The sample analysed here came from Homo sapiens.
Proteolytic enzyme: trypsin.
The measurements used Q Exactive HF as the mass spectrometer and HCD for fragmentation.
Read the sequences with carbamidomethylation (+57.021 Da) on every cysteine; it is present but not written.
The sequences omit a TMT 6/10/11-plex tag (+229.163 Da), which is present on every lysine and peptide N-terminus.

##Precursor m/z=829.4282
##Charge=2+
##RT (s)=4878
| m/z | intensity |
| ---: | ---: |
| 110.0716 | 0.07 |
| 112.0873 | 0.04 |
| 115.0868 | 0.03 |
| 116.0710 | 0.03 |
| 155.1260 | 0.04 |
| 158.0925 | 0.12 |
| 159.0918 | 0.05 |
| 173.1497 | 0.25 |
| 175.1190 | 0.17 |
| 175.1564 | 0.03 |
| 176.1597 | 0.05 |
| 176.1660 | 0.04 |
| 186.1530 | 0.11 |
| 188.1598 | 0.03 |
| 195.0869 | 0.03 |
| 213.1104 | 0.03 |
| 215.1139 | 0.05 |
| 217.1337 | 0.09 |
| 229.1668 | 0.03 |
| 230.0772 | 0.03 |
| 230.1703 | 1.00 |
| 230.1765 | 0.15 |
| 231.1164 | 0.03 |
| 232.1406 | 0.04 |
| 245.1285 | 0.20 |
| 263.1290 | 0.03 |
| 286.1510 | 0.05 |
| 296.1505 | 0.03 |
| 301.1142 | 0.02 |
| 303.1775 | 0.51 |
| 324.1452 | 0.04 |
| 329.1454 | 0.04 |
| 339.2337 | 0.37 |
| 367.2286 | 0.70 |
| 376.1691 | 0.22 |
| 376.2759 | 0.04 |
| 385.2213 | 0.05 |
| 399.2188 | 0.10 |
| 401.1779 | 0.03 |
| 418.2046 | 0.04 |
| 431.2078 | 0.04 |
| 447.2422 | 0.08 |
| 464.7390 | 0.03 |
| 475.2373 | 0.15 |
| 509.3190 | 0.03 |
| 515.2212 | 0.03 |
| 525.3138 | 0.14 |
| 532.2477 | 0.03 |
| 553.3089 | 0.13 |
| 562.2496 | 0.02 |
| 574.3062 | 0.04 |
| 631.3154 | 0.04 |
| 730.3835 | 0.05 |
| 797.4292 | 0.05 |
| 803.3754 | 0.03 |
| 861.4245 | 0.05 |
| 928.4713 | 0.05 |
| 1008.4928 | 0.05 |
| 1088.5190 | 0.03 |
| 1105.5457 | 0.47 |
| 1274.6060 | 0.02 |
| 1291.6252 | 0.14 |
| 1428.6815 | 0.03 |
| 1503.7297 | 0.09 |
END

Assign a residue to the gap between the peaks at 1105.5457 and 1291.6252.
The distance between the peaks is 186.0795, which fits the residue mass of tryptophan (W), 186.0793.

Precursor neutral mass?
In daltons, 1656.842, from (m/z − 1.00728) × 2.

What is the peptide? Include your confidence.
HWPFMVVNDAGR
How sure: 99%

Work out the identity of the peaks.
110.0716 is imm(H) | 112.0873 is imm(R-NH3) | 158.0925 is y1-NH3 | 159.0918 is imm(W) | 175.1190 is y1 | 215.1139 is y2-NH3 | 217.1337 is int PF-CO | 230.0772 is int ND | 230.1703 is whole tag | 231.1164 is int MV | 232.1406 is y2 | 245.1285 is int PF | 286.1510 is y3-NH3 | 301.1142 is int NDA | 303.1775 is y3 | 329.1454 is int VND | 339.2337 is a1 | 367.2286 is b1 | 376.1691 is int PFM | 401.1779 is y4-NH3 | 418.2046 is y4 | 431.2078 is int WPF | 475.2373 is int PFMV | 515.2212 is y5-NH3 | 525.3138 is a2 | 532.2477 is y5 | 553.3089 is b2 | 562.2496 is int WPFM | 574.3062 is int PFMVV | 631.3154 is y6 | 730.3835 is y7 | 797.4292 is b4 | 861.4245 is y8 | 928.4713 is b5 | 1008.4928 is y9 | 1088.5190 is y10-NH3 | 1105.5457 is y10 | 1274.6060 is y11-NH3 | 1291.6252 is y11

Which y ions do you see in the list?
y1, y2, y3, y4, y5, y6, y7, y8, y9, y10 and y11.

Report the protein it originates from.
Heat shock cognate 71 kDa protein (HSPA8, P11142), residues 89 to 100.